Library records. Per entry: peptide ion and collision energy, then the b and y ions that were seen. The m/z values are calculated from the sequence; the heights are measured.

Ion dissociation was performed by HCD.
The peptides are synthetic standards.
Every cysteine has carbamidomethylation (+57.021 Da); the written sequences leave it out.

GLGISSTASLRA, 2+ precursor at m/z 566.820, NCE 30
792.421   100.0 y8
228.134   28.0 b3
705.389   26.0 y7
962.527   24.0 y10
171.113   14.0 b2
517.309   10.0 y5
618.357   10.0 y6
687.367   9.0 b8
341.218   7.0 b4
446.272   6.0 y4
905.505   5.0 y9
774.399   4.0 b9
428.250   3.0 b5
246.156   2.0 y2

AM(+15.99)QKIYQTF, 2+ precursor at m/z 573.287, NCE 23
267.134   100.0 y2
879.439   91.0 b7
490.747   59.0 b8++
927.493   32.0 y7
588.317   26.0 b5
751.381   26.0 b6
166.086   25.0 y1
440.223   23.0 b7++
219.080   20.0 b2
980.487   14.0 b8
395.193   10.0 y3
558.256   9.0 y4
799.435   9.0 y6
347.138   7.0 b3
475.233   6.0 b4
537.768   6.0 y8++
671.340   4.0 y5
376.194   2.0 b6++

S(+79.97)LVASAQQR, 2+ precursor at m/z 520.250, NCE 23
660.342   100.0 y6
380.158   47.0 b3
589.305   41.0 y5
759.411   19.0 y7
502.273   13.0 y4
380.209   12.0 y7++
281.090   9.0 b2
431.236   6.0 y3
451.195   5.0 b4
303.178   3.0 y2
175.119   2.0 y1
538.227   1.0 b5

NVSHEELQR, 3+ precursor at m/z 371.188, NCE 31
449.723   100.0 y7++
674.347   96.0 y5
303.178   86.0 y2
406.206   71.0 y6++
545.304   45.0 y4
175.119   44.0 y1
416.262   42.0 y3

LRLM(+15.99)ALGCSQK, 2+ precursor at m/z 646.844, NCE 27
1146.576   100.0 b10
147.113   90.0 y1
714.433   78.0 b6
601.349   66.0 b5
1018.517   64.0 b9
579.255   58.0 y5
931.485   52.0 b8
362.203   47.0 y3
771.455   39.0 b7
1023.496   27.0 y9
275.171   26.0 y2
763.377   26.0 y7
692.340   21.0 y6
530.312   19.0 b4
270.192   18.0 b2
466.246   18.0 b8++
573.792   17.0 b10++
590.302   16.0 y10++
522.234   14.0 y4
386.231   11.0 b7++
509.762   10.0 b9++
910.412   8.0 y8